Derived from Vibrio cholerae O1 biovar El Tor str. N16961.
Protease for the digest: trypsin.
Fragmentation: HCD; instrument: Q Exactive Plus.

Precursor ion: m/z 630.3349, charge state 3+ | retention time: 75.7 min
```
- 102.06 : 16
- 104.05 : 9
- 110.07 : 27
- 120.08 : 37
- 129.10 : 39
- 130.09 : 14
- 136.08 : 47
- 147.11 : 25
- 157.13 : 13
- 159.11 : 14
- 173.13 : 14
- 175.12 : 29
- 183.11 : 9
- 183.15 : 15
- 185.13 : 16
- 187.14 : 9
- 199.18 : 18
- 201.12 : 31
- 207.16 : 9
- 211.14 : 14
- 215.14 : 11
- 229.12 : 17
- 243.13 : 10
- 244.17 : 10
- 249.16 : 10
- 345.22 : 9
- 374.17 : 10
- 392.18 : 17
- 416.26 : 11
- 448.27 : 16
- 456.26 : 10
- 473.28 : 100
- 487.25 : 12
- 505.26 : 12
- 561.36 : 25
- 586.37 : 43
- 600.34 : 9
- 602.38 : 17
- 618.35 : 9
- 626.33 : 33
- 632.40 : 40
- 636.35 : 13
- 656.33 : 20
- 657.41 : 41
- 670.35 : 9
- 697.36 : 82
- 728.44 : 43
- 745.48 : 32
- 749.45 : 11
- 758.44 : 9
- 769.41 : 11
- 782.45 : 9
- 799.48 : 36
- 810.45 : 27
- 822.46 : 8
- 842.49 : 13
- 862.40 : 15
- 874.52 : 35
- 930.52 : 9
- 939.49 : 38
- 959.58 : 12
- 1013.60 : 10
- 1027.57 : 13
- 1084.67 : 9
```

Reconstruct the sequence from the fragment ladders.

Precursor m/z 630.3349 at 3+ works out to 1887.983 Da neutral mass.

y ladder, read from the C-terminal end, beginning with water plus a proton (19.018):
y1 175.12: +156.10 = R
y3 345.22: +170.10 = maybe A + V, or G + L/I; order not shown
y4 416.26: +71.04 = A
y5 473.28: +57.02 = G
y6 586.37: +113.09 = L/I
y7 657.41: +71.04 = A
y8 728.44: +71.03 = A
y9 799.48: +71.04 = A
y10 930.52: +131.04 = M
y11 1027.57: +97.05 = P
The gap from the last y ion to the whole peptide (MH+) is 861.42, which corresponds to an unassigned stretch

b series from the N-terminal end, starting value H+ (1.007):
b2 229.12: +228.11 = maybe D + L/I, or E + V, or M + P; order not shown
b3 392.18: +163.06 = Y
b4 505.26: +113.08 = L/I
b5 618.35: +113.09 = L/I

The complement of y 1027.57 lies 244.08 from b 618.35: maybe D + E, or M(+15.99) + P; order not shown

Result: (228.11 Da)YLL(244.08 Da)PMAAALGA(170.10 Da)R, incomplete where a mass is shown. Any L could be I.

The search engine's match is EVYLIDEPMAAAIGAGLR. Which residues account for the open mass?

- EV: calculated 228.111, observed 228.11
- DE: calculated 244.070, observed 244.08
- GL: calculated 170.106, observed 170.10
Total: 1887.976 Da calculated, 1887.983 Da from the precursor.

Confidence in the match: 0.99
Peaks accounted for: 102.06 (a1), 104.05 (Imm-M), 136.08 (Imm-Y), 157.13 (int(AI-CO)), 175.12 (y1), 185.13 (int(AI)), 201.12 (a2), 229.12 (b2), 345.22 (y3), 374.17 (b3-H2O), 392.18 (b3), 416.26 (y4), 456.26 (y5-NH3), 473.28 (y5), 487.25 (b4-H2O), 505.26 (b4), 586.37 (y6), 600.34 (b5-H2O), 618.35 (b5), 657.41 (y7), 728.44 (y8), 782.45 (y9-NH3), 799.48 (y9), 930.52 (y10), 1027.57 (y11)